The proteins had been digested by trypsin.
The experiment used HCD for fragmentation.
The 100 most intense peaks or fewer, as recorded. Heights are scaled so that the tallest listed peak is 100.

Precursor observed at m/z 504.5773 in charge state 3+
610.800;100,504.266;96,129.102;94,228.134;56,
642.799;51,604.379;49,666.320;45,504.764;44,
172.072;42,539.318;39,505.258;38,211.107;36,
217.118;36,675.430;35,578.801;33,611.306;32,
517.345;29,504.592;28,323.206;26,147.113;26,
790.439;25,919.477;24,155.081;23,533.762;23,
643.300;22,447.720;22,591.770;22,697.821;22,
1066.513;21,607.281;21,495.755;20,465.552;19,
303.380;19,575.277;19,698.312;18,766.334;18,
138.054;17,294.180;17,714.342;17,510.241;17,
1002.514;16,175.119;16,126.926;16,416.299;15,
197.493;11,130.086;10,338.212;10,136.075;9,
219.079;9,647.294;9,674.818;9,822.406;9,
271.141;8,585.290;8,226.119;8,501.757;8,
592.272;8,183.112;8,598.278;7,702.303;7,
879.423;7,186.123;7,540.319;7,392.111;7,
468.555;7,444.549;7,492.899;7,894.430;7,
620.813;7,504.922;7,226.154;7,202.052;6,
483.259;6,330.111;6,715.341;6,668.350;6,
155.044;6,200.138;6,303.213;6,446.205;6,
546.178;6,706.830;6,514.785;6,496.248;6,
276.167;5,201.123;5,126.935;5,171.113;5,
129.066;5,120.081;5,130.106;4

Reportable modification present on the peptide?
Yes, namely oxidation on M4 and oxidation on M5.

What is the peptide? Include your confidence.
- VQAM[+15.9949]M[+15.9949]EDASTIRK (very high)

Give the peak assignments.
610.800 = y11-64^2, 129.102 = y1-18, 228.134 = b2, 642.799 = y11^2, 604.379 = y5, 211.107 = b2-17, 611.306 = y11-64^2 M+1, 517.345 = y4, 147.113 = y1, 790.439 = y7, 919.477 = y8, 533.762 = y9^2, 643.300 = y11^2 M+1, 697.821 = y12-18^2, 1066.513 = y9, 607.281 = y10^2, 575.277 = y10-64^2, 698.312 = y12-17^2, 294.180 = y5-17^2, 1002.514 = y9-64, 416.299 = y3, 130.086 = y1-17, 338.212 = y6^2, 598.278 = y10-18^2, 392.111 = internal M[+15.9949]ED, 200.138 = a2, 303.213 = y2, 446.205 = b4, 706.830 = y12^2, 130.106 = y1-18 M+1

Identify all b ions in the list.
b2 and b4.

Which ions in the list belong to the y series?
y1, y2, y3, y4, y5, y6, y7, y8, y9, y10, y11 and y12.

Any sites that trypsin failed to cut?
Yes, 1; the enzyme did not cut after R12.